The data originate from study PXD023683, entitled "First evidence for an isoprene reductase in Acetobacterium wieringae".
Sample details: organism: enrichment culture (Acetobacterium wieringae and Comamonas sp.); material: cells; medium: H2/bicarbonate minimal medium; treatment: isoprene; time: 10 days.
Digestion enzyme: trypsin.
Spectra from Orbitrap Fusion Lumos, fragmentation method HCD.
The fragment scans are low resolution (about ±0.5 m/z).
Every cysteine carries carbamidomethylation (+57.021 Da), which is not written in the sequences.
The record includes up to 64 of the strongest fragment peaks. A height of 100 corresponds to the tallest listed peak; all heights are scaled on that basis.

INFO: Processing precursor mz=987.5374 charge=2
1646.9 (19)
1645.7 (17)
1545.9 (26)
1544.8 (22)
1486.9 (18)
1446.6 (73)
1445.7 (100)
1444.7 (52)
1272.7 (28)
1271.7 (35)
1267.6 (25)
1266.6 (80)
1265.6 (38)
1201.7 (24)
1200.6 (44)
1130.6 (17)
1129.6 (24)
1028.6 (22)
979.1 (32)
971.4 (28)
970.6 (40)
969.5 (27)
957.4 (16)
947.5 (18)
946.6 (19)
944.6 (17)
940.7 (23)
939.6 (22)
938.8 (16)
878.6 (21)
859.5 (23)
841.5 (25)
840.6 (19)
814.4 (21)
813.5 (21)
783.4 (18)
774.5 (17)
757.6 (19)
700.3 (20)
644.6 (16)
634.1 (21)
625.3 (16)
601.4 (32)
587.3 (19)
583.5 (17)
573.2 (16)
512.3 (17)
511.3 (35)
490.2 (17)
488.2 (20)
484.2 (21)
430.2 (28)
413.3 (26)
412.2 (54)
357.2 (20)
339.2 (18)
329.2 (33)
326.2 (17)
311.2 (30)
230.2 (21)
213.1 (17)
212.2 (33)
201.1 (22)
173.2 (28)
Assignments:
  488.2 y(4)
  601.4 y(5)
  1028.6 y(10)
  1129.6 y(11)
  1200.6 y(12)
  1271.7 y(13)
  774.5 b(7)
  946.6 b(9)
  1486.9 b(15)
  357.2 y(3)-H2O
  573.2 b(5)-NH3
  757.6 b(7)-NH3
  1130.6 y(11) 13C
  1201.7 y(12) 13C
  1272.7 y(13) 13C
Top candidate: VFNQTIAATGNNAALLDLK
Match confidence: 0.90
Modified residues: none
Error: +1.0 ppm
Explained intensity: 21%
Bonds covered: 6 of 18
Residues whose order the peaks leave open: V1-I6, G10-A14, L16-K19